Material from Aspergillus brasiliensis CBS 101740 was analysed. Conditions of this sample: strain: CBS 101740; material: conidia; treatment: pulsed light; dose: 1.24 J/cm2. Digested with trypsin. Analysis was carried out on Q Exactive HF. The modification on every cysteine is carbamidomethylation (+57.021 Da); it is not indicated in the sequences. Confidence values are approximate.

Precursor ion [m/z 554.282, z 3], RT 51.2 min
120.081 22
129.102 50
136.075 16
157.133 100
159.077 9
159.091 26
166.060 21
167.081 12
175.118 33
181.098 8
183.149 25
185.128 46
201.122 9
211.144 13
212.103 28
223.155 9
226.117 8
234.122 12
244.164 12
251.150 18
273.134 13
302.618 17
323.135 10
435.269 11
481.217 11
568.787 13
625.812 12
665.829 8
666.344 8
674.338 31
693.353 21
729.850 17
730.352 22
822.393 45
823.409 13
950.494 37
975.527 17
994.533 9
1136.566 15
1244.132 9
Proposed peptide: ALEPNWKEEEIFR - 99%
PTMs: none
Elemental formula: C76H113N19O23
Theoretical neutral mass: 1659.8257 Da
Backbone bonds with an ion: 9 of 12
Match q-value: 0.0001
Annotated peaks: F immonium = 120.081; a2+ = 157.133; W immonium = 159.091; y1+ = 175.118; b2+ = 185.128; int. PN = 212.103; y3+ = 435.269; y8++ = 568.787; y9++ = 625.812; y10-NH3++ = 665.829; y10++ = 674.338; y5+ = 693.353; y11-H2O++ = 729.850; y11-NH3++ = 730.352; y6+ = 822.393; y7+ = 950.494; y8+ = 1136.566